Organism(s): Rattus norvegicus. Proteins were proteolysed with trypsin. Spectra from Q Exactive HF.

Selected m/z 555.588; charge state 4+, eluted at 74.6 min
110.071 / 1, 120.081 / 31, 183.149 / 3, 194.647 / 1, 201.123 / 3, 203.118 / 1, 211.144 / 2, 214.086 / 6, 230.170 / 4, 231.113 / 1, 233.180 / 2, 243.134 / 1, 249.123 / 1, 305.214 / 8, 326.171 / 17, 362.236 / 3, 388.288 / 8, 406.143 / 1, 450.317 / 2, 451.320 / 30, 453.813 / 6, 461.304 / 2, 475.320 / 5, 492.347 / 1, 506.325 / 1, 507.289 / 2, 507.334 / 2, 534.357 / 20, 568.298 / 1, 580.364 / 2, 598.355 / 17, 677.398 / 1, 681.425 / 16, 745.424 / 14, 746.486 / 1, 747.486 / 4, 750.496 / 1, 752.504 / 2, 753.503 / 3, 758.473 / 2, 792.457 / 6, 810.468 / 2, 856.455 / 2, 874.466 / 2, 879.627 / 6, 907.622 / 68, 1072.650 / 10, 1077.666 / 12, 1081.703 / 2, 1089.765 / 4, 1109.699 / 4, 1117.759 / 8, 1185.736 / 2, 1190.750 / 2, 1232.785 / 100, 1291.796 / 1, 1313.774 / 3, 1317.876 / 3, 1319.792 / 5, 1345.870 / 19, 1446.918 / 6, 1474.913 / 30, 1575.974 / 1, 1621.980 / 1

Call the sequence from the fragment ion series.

The precursor, m/z 555.588 with charge state 4+, has neutral mass 2218.323 Da.

y series, reading in from the C-terminus, initial value water plus a proton (19.018):
y1 451.320: +432.302 = K(+304.21)
y2 598.355: +147.035 = M(+15.99)
y3 745.424: +147.069 = F
y4 874.466: +129.042 = E
The whole peptide (MH+) lies 1344.86 above the last y ion, matching an unassigned stretch

From a start of one proton (1.007), the b ions read from the N-terminal end:
b1 362.236: +361.229 = G with the terminal +304.21
b2 475.320: +113.084 = L/I
b3 907.622: +432.302 = K(+304.21)
b5 1117.759: +210.137 = a gap that may be L/I + P (this step gives no order)
b6 1232.785: +115.026 = D
b7 1345.870: +113.085 = L/I
b8 1474.913: +129.043 = E
b9 1621.980: +147.067 = F
Last b -> MH+ - H2O (whole peptide): 579.34 = a gap that may be K(+304.21) + M(+15.99) (this step gives no order)

Combined: [+304.2071]-GLK[+304.2071][210.137]DLEFM[+15.9949]K[+304.2071]. These steps give only the mass of each gap. Read L as L or I.

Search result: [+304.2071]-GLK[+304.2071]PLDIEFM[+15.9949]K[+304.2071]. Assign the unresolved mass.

210.137: PL, 210.137 by calculation
The peptide's calculated mass is 2218.322 Da.

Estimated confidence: high
Fragment assignments: 1232.785: b6+; 907.622: b3+; 120.081: Imm-F; 451.320: y1+; 1474.913: b8+; 534.357: y2-CH4SO+; 1345.870: b7+; 598.355: y2+; 326.171: PLD internal; 681.425: y3-CH4SO+; 745.424: y3+; 305.214: cleaved tag; 1117.759: b5+; 879.627: a3+; 1446.918: a8+; 475.320: b2+; 1089.765: a5+; 362.236: b1+; 183.149: PL-CO internal; 1317.876: a7+; 810.468: y4-CH4SO+; 856.455: y4-H2O+; 758.473: K[+304.2071]PLD internal; 211.144: PL internal; 874.466: y4+; 1621.980: b9+; 568.298: PLDIE internal; 243.134: IE internal